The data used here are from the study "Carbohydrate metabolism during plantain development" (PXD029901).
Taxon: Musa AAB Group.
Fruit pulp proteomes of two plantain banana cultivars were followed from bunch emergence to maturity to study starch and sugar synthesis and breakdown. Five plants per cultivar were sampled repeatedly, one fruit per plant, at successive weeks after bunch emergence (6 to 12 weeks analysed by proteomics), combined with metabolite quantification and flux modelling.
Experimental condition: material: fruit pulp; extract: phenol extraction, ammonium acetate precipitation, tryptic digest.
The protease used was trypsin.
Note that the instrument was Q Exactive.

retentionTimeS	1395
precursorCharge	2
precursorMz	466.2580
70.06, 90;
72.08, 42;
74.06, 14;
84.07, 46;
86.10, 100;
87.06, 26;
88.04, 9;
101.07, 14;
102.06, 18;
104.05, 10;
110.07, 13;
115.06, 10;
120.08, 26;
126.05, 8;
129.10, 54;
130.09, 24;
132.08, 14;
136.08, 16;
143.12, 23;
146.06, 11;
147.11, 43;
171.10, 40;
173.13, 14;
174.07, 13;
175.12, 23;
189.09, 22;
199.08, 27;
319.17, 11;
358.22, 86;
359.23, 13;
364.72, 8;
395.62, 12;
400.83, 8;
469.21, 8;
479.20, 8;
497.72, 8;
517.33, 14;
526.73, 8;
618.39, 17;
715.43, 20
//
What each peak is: 70.06 imm(P), 72.08 imm(V), 74.06 imm(T), 86.10 imm(L/I), 102.06 a1, 130.09 y1-NH3, 147.11 y1, 189.09 a2, 358.22 y7++, 517.33 y5, 618.39 y6, 715.43 y7
Likeliest peptide: ESPTSAIVK
Assignment confidence: very strong
Mods: none; Calculated mass: 930.5022 Da; Mass error: -0.8 ppm; Explained intensity: 50%; Protein: (wild Malaysian banana) hypothetical protein (GSMUA_241190.1, A0A804KMI9); Protein positions: 223-231; Order taken from the database: E1-S2, S5-V8